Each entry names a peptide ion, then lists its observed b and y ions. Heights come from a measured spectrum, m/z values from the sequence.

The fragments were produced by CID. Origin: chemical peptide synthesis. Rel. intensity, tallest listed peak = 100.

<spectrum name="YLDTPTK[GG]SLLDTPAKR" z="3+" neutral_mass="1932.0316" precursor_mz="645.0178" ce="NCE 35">
<productMz>277.155 286.679 344.193 374.251 392.182 400.735 457.277 471.304 493.229 500.793 510.753 567.295 572.352 590.282 621.862 623.838 672.386 681.351 687.378 691.330 720.912 731.875 771.436 780.401 800.462 815.920 828.949 879.967 885.491 913.547 933.468 1000.579 1133.584</productMz>
<I>11 5 2 5 11 3 3 9 7 3 2 3 11 2 4 3 6 2 9 2 36 2 45 5 6 2 100 1 11 2 2 1 1</I>
<ion>"b2" "y5 2+" "y6 2+" "y3" "b3" "y7 2+" "y8 2+" "y4" "b4" "y9 2+" "b8 2+" "b9 2+" "y5" "b5" "y10 2+" "b10 2+" "y11 2+" "b11 2+" "y6" "b6" "y12 2+" "b12 2+" "y13 2+" "b13 2+" "y7" "b14 2+" "y14 2+" "b15 2+" "y15 2+" "y8" "b7" "y9" "b9"</ion>
</spectrum>

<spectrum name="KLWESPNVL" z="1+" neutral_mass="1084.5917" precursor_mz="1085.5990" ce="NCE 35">
<productMz>428.266 442.266 529.298 557.308 644.340 658.341 741.393 844.420 855.436 954.504 957.504</productMz>
<I>5 9 9 11 37 2 2 10 8 100 5</I>
<ion>"b3" "y4" "y5" "b4" "b5" "y6" "b6" "y7" "b7" "b8" "y8"</ion>
</spectrum>

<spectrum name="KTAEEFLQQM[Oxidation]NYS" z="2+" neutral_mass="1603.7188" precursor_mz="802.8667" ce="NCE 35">
<productMz>269.113 383.156 430.230 530.192 559.272 611.792 658.250 668.814 706.341 750.345 786.309 819.425 899.393 947.483 1046.461 1075.542 1175.504 1222.577 1304.546 1336.620 1375.583</productMz>
<I>1 2 4 5 10 4 18 14 17 100 21 34 12 40 9 16 4 11 2 5 2</I>
<ion>"y2" "y3" "b4" "y4" "b5" "b10 2+" "y5" "b11 2+" "b6" "b12 2+" "y6" "b7" "y7" "b8" "y8" "b9" "y9" "b10" "y10" "b11" "y11"</ion>
</spectrum>

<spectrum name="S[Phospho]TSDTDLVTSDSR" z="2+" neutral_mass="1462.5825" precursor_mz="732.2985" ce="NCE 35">
<productMz>262.151 377.178 389.209 446.722 464.210 471.112 554.759 565.258 572.160 598.276 664.326 687.187 777.410 800.271 892.437 899.339 993.485 1000.387 1087.419 1108.512 1195.544 1202.446 1289.478</productMz>
<I>12 8 1 2 24 3 3 100 9 4 28 11 14 2 17 17 10 6 1 5 5 2 1</I>
<ion>"y2" "y3" "y7 2+" "y8 2+" "y4" "b4" "y10 2+" "y5" "b5" "y11 2+" "y6" "b6" "y7" "b7" "y8" "b8" "y9" "b9" "b10" "y10" "y11" "b11" "b12"</ion>
</spectrum>

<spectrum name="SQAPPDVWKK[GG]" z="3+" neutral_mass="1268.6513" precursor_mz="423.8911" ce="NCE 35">
<productMz>216.098 261.156 287.135 288.169 337.703 384.188 389.251 395.216 443.743 492.269 527.788 575.330 596.267 674.398 695.336 886.478</productMz>
<I>26 2 11 15 16 7 15 8 6 40 100 31 25 3 7 5</I>
<ion>"b2" "y1" "b3" "y3 2+" "y4 2+" "b4" "y2" "y5 2+" "y6 2+" "y7 2+" "y8 2+" "y3" "b6" "y4" "b7" "y6"</ion>
</spectrum>

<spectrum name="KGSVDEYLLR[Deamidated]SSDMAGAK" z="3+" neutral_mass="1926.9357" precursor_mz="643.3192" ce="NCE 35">
<productMz>218.150 275.171 346.208 372.224 383.674 390.182 446.724 462.216 477.249 487.251 503.266 518.758 575.300 581.809 592.276 616.294 625.325 668.841 679.308 726.354 766.340 778.867 779.357 791.875 827.393 828.401 855.904 871.917 891.422 892.441 900.428 923.425 1005.525 1036.509</productMz>
<I>1 9 8 1 4 3 14 27 9 1 55 20 6 61 30 6 45 2 32 7 100 2 12 12 16 4 7 2 31 52 3 19 37 2</I>
<ion>"y2" "y3" "y4" "b4" "y8 2+" "b7 2+" "b8 2+" "y9 2+" "y5" "b5" "b9 2+" "y10 2+" "y11 2+" "b10 2+" "y6" "b6" "b11 2+" "b12 2+" "y7" "b13 2+" "y8" "y14 2+" "b7" "b14 2+" "b15 2+" "y15 2+" "b16 2+" "y16 2+" "b17 2+" "b8" "y17 2+" "y9" "b9" "y10"</ion>
</spectrum>

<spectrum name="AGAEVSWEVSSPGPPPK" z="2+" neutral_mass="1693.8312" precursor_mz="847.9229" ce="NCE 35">
<productMz>329.146 341.218 383.708 428.214 438.271 495.293 497.764 515.246 590.803 592.345 679.377 683.854 701.325 748.375 766.409 783.894 812.404 830.368 865.478 929.436 994.520 1016.468 1103.500 1180.600 1257.575 1267.632 1354.627 1366.700</productMz>
<I>4 3 2 11 5 3 8 19 2 43 33 30 28 9 63 12 16 44 51 34 86 22 19 100 5 76 3 18</I>
<ion>"b4" "y3" "y8 2+" "b5" "y4" "y5" "y10 2+" "b6" "y11 2+" "y6" "y7" "y13 2+" "b7" "y14 2+" "y8" "y15 2+" "y16 2+" "b8" "y9" "b9" "y10" "b10" "b11" "y11" "b13" "y12" "b14" "y13"</ion>
</spectrum>

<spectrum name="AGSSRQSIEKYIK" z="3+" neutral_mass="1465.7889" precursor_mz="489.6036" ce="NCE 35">
<productMz>147.113 260.197 276.181 337.664 340.703 394.206 397.245 423.260 440.761 459.231 522.775 551.355 582.840 587.290 604.307 626.356 660.849 669.872 674.322 680.398 698.383 787.406 793.482 880.514 916.448</productMz>
<I>3 2 2 2 1 3 3 7 11 5 4 8 4 4 17 17 53 100 7 31 61 6 4 2 10</I>
<ion>"y1" "y2" "y4 2+" "b7 2+" "y5 2+" "b8 2+" "y6 2+" "y3" "y7 2+" "b5" "b10 2+" "y4" "y9 2+" "b6" "b11 2+" "y10 2+" "b12 2+" "y11 2+" "b7" "y5" "y12 2+" "b8" "y6" "y7" "b9"</ion>
</spectrum>

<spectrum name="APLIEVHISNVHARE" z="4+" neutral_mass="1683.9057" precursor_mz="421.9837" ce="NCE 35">
<productMz>169.097 354.853 375.199 380.721 387.876 406.704 430.890 463.246 468.585 506.279 512.258 524.308 531.776 538.630 581.310 645.831 702.373</productMz>
<I>3 3 1 8 20 1 5 4 27 100 1 3 3 39 3 7 4</I>
<ion>"b2" "y9 3+" "y3" "b7 2+" "y10 3+" "y7 2+" "y11 3+" "y8 2+" "y12 3+" "y13 3+" "y4" "b5" "y9 2+" "y14 3+" "y10 2+" "y11 2+" "y12 2+"</ion>
</spectrum>